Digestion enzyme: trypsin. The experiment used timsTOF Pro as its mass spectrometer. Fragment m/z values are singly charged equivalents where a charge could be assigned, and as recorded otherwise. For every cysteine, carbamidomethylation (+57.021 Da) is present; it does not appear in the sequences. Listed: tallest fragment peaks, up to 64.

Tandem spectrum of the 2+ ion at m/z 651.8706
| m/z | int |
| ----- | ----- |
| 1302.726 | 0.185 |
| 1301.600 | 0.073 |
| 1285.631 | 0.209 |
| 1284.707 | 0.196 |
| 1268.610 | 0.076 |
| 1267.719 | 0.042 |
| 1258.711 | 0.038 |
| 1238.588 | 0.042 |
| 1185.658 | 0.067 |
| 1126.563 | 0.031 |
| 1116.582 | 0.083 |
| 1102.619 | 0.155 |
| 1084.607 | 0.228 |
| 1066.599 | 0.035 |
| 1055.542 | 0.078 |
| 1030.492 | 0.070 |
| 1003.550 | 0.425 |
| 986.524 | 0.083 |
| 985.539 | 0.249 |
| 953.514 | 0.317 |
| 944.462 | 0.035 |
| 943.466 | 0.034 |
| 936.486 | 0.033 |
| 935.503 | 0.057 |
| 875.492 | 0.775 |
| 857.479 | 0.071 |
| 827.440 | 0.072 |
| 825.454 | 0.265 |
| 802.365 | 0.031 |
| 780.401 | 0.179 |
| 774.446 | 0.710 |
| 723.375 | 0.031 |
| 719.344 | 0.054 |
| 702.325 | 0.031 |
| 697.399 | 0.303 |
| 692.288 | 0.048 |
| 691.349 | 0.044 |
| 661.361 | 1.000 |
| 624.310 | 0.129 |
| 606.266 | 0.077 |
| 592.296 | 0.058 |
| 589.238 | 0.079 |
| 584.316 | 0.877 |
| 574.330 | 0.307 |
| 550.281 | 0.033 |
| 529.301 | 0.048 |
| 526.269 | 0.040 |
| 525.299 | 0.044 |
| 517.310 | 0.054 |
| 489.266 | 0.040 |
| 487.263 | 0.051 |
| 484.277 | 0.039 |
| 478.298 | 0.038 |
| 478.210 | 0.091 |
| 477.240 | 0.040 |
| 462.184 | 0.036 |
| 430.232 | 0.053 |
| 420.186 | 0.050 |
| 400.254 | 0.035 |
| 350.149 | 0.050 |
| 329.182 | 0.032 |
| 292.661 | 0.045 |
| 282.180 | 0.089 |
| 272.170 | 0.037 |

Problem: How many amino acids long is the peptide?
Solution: Its length is 13 residues.

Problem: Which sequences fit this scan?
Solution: VTVQTISGTGALR
Probability: 99%
Also possible: none close

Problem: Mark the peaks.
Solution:
b3-H2O: 282.180
int TVQ: 329.182
int TVQT: 430.232
y5: 517.310
b5: 529.301
y6: 574.330
y7: 661.361
y8: 774.446
y9-H2O: 857.479
y9: 875.492
y10-H2O: 985.539
y10-NH3: 986.524
y10: 1003.550
y11-H2O: 1084.607
y11: 1102.619
y12-H2O: 1185.658

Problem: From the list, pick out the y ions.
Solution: y5, y6, y7, y8, y9, y10 and y11.